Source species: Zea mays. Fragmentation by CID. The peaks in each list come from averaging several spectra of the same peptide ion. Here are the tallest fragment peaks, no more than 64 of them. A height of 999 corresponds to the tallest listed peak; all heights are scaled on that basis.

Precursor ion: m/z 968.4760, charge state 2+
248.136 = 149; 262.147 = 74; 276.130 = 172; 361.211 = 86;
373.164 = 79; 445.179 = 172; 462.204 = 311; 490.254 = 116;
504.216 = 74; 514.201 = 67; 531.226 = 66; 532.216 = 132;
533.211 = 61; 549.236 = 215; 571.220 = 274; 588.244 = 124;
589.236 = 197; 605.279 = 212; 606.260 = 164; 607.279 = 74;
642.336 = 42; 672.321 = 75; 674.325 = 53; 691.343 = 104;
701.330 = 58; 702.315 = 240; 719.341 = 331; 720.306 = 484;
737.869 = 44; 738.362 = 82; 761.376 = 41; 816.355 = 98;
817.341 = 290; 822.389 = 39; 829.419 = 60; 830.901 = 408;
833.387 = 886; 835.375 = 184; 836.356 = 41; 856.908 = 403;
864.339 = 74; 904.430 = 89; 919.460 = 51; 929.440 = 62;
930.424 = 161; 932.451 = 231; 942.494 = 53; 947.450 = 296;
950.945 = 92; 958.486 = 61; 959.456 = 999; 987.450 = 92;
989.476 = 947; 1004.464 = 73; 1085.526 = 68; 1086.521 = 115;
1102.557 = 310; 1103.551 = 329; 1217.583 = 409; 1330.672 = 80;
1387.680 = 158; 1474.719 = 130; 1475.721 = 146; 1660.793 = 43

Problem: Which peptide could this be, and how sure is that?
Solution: QFWSGLDLGVLDDEVSR (firm, 99%)

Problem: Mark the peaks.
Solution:
  262.147 y2
  361.211 y3
  490.254 y4
  605.279 y5
  720.306 y6
  833.387 y7
  932.451 y8
  989.476 y9
  1102.557 y10
  1217.583 y11
  1330.672 y12
  1387.680 y13
  1474.719 y14
  737.869 y14²⁺
  1660.793 y15
  830.901 y15²⁺
  904.430 y16²⁺
  276.130 b2
  462.204 b3
  549.236 b4
  606.260 b5
  719.341 b6
  947.450 b8
  1004.464 b9
  822.389 y15-NH3²⁺
  445.179 b3-NH3
  531.226 b4-H2O
  532.216 b4-NH3
  588.244 b5-H2O
  589.236 b5-NH3
  701.330 b6-H2O
  702.315 b6-NH3
  816.355 b7-H2O
  817.341 b7-NH3
  929.440 b8-H2O
  930.424 b8-NH3
  987.450 b9-NH3
  1085.526 b10-H2O
  1086.521 b10-NH3
  248.136 a2
  691.343 a6
  919.460 a8
  959.456 precursor-H2O²⁺
  373.164 internal SGLD
  533.211 b4-NH3+i
  1103.551 y10+i
  1475.721 y14+i

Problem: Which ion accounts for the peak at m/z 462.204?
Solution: The peak at m/z 462.204 is b3: the first 3 residues (QFW), charge 1+.

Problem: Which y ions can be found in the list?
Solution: y2, y3, y4, y5, y6, y7, y8, y9, y10, y11, y12, y13, y14, y15 and y16.